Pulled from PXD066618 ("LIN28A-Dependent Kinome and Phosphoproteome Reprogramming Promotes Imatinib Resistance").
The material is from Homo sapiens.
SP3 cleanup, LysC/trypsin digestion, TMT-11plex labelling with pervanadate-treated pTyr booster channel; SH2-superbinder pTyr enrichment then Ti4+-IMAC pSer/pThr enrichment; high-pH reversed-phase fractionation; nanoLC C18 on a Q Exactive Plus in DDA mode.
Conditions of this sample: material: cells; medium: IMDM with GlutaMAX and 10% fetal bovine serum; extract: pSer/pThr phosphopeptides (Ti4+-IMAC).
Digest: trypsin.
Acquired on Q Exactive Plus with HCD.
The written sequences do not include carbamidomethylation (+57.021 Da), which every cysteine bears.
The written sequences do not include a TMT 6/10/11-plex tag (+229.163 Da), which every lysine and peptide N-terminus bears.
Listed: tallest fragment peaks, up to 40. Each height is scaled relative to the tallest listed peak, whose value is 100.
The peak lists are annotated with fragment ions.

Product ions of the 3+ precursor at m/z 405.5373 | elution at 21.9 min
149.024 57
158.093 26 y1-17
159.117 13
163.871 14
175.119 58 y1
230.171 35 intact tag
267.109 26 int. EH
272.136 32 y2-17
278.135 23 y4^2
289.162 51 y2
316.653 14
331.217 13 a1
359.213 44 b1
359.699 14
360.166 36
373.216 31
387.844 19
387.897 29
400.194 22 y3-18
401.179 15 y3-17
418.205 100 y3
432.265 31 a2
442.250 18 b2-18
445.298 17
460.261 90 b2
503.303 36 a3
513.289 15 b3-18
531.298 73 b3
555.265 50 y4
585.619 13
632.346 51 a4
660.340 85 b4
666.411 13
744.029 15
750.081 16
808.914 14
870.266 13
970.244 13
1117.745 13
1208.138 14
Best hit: ETAEHENR (confidence 99%)
Monoisotopic mass: 1213.5890 Da
Error: +0.9 ppm
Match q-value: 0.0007
Species: Homo sapiens
Order not shown by the fragments: none